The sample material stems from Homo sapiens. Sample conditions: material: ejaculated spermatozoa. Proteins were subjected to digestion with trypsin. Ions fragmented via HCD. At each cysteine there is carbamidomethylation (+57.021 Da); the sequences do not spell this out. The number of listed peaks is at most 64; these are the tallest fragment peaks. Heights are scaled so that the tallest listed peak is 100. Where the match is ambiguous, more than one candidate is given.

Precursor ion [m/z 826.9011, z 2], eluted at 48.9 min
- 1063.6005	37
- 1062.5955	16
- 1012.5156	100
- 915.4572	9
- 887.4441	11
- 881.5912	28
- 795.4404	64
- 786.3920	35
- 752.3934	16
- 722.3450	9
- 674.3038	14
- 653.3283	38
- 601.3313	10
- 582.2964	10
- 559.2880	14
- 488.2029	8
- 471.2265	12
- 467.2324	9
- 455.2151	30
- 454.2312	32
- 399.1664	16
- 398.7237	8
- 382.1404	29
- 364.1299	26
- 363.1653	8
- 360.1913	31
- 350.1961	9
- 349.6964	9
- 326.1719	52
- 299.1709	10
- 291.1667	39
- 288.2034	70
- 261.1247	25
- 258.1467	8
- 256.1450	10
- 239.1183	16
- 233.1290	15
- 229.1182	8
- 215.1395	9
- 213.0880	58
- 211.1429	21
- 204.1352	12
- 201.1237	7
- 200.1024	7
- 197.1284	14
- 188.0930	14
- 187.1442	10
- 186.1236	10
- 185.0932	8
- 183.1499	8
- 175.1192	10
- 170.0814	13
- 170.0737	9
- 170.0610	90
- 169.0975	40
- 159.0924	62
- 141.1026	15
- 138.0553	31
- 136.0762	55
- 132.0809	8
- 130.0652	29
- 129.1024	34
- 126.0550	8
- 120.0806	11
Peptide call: WPDLEPYVAQYSGK
Posterior probability: 99%
Other possibilities: none found
Formula: C78H109N17O23 | Calculated mass: 1651.7882 Da | Precursor mass error: -0.3 ppm | Protein match: Dynein axonemal heavy chain 2 (DNAH2, Q9P225) | Protein's organism: Homo sapiens | Order taken from the database: W1-D3, L4-E5, G13-K14
Explained peaks: y2 at 204.14; y3 at 291.17; y4 at 454.23; y5 at 582.30; y6 at 653.33; y7 at 752.39; y8 at 915.46; y9 at 1012.52; b3 at 399.17; y1-18 at 129.10; y2-18 at 186.12; a2 at 256.15; int. VAQ at 299.17; int. PDL at 326.17; int. PYV at 360.19; int. AQY at 363.17; int. PDLE at 455.22; int. PYVAQ at 559.29; imm(Y) at 136.08; imm(W) at 159.09